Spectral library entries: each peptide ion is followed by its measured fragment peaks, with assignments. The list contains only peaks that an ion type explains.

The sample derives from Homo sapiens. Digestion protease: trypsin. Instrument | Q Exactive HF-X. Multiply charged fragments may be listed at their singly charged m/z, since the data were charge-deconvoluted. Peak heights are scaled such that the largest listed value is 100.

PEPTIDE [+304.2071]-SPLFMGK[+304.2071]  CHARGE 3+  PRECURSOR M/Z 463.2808
120.081; 100 <immonium F>
305.214; 9 <tag ion>
364.252; 2 <a1>
392.247; 49 <b1>
451.320; 11 <y1>
471.288; 2 <b2-H2O>
489.300; 4 <b2>
508.342; 64 <y2>
574.389; 24 <a3>
602.384; 58 <b3>
639.382; 13 <y3>
721.457; 13 <a4>
749.453; 15 <b4>
786.455; 1 <y4>
ID confidence: almost certain, 98%

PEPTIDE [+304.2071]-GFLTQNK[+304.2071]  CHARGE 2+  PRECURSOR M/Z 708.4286
120.081; 12 <immonium F>
305.214; 72 <tag ion>
362.236; 51 <b1>
451.320; 73 <y1>
481.310; 32 <a2>
509.305; 93 <b2>
548.338; 10 <y2-NH3>
565.364; 59 <y2>
594.394; 20 <a3>
622.389; 66 <b3>
676.398; 15 <y3-NH3>
693.422; 27 <y3>
695.440; 8 <a4>
699.916; 5 <precursor-NH3 2+>
705.424; 10 <b4-H2O>
723.437; 40 <b4>
794.470; 51 <y4>
823.497; 6 <a5>
833.486; 11 <b5-H2O>
851.495; 37 <b5>
907.554; 20 <y5>
965.540; 24 <b6>
1054.615; 7 <y6>
1415.850; 100 <precursor>
ID confidence: almost certain, 99%